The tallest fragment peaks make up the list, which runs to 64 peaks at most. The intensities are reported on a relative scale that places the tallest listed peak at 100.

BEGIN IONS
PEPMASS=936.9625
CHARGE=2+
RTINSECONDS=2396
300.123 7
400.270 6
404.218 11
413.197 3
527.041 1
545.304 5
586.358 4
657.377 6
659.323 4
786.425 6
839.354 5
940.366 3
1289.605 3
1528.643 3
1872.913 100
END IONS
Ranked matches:
  IETSLDGENQEAWRPK - 0.45
  IETSIDGENQEAWRPK - 0.45
Measured neutral mass: 1871.910 Da
Annotated peaks (first sequence): 400.270 [y(3)], 413.197 [b(4)-H2O], 657.377 [y(5)], 659.323 [b(6)], 786.425 [y(6)], 1872.913 [parent]

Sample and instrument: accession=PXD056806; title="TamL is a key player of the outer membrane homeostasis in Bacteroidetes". The sample was prepared from Flavobacterium johnsoniae. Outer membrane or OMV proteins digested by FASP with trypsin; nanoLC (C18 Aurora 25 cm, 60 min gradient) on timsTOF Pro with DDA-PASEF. Sample conditions: medium: CYE medium. Digestion: trypsin. MS instrument: timsTOF Pro.